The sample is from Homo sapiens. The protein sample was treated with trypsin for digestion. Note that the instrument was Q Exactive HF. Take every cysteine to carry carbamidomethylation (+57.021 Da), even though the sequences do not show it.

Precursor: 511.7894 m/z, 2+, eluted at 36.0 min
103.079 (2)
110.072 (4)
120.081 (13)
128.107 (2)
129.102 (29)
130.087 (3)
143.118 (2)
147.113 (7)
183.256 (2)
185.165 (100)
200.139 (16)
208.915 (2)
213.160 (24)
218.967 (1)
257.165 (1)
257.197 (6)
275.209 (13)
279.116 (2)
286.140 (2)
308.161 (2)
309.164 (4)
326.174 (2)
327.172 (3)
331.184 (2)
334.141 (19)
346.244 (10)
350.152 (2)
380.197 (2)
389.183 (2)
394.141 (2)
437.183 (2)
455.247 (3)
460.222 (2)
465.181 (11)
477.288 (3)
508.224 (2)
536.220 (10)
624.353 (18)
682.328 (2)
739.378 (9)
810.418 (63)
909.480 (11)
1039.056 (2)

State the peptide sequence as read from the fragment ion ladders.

The 2+ precursor at m/z 511.7894 corresponds to a neutral mass of 1021.564 Da.

In the y series, reading runs from the C-terminus and begins at water plus a proton (19.018):
y1 147.113: +128.095 = K
y2 275.209: +128.096 = K
y3 346.244: +71.035 = A
y4 477.288: +131.044 = M
y5 624.353: +147.065 = F
y6 739.378: +115.025 = D
y7 810.418: +71.040 = A
y8 909.480: +99.062 = V
Taking the last y ion from MH+ leaves 113.09 = L/I

We match the spectrum to LVADFMAKK, calculated mass 1021.563 Da. The mass differences alone cannot distinguish L from I.

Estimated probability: 99%
Interpreted peaks: 185.165 (a2+), 810.418 (y7+), 129.102 (y1-H2O+), 213.160 (b2+), 334.141 (int ADF), 624.353 (y5+), 200.139 (int AK), 120.081 (imm. F), 275.209 (y2+), 465.181 (int ADFM), 909.480 (y8+), 346.244 (y3+), 739.378 (y6+), 147.113 (y1+), 257.197 (y2-H2O+), 477.288 (y4+), 130.087 (y1-NH3+), 455.247 (y8++), 279.116 (int FM), 350.152 (int FMA), 286.140 (int VAD), 394.141 (int DFM)